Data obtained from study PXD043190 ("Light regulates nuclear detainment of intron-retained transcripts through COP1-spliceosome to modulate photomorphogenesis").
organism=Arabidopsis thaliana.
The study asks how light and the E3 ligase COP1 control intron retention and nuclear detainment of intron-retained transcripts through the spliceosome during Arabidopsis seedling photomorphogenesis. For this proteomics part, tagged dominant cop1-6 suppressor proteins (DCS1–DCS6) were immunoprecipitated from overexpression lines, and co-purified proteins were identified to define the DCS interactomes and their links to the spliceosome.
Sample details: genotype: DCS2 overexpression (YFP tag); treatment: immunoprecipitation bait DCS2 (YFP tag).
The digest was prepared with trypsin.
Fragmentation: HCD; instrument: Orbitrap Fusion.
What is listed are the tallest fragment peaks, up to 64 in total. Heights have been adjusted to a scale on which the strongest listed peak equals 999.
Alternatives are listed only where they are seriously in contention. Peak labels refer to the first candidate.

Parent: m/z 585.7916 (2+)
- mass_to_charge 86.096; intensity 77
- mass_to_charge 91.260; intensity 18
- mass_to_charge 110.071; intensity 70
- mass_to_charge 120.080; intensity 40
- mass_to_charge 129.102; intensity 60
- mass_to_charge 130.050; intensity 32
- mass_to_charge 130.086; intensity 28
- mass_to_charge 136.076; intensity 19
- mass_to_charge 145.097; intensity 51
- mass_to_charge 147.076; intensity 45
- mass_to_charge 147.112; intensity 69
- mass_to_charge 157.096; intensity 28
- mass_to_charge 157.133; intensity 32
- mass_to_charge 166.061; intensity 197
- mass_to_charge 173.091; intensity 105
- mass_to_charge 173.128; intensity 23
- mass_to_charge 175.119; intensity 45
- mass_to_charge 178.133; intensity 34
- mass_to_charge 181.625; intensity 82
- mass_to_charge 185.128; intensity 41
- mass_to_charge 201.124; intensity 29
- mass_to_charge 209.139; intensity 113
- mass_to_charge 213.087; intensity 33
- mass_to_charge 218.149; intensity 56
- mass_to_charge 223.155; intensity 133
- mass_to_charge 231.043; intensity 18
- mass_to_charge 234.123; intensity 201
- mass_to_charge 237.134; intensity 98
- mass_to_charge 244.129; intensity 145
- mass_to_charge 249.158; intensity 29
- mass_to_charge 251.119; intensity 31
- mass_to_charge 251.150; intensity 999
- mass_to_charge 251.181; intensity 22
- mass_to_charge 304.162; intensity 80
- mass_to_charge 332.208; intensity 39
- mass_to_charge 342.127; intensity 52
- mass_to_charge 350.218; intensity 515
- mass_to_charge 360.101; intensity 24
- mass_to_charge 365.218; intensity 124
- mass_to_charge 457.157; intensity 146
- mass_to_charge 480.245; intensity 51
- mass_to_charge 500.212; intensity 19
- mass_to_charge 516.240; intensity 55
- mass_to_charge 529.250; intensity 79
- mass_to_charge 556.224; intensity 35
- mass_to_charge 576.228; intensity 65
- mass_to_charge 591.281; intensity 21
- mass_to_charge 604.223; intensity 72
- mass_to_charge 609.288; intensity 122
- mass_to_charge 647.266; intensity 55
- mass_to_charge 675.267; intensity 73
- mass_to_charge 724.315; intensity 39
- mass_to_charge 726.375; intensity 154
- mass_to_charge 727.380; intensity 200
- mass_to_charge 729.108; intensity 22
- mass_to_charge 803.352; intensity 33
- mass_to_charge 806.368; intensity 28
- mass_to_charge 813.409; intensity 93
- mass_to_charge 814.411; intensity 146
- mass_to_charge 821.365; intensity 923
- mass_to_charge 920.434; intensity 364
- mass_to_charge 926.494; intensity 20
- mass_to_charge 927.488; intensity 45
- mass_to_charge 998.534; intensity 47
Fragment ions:
86.10  imm(L/I)
110.07  imm(H)
120.08  imm(F)
129.10  y1-H2O
130.09  y1-NH3
147.11  y1
201.12  y2-NH3
209.14  internal HV-CO
213.09  internal PD
218.15  y2
223.16  a2
237.13  internal HV
251.15  b2
332.21  b3-H2O
342.13  internal PDE
350.22  b3
360.10  internal DED
365.22  y3
457.16  internal PDED
480.25  y4
529.25  y9(2+)
591.28  y5-H2O
604.22  internal PDEDF
609.29  y5
724.32  y6
803.35  y7-H2O
806.37  b7
821.37  y7
920.43  y8
Possible sequences:
  LHVPDEDFAK (high)
Modified residues: none | Backbone bonds with an ion: 9 of 9 | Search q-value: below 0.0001 | Order taken from the database: none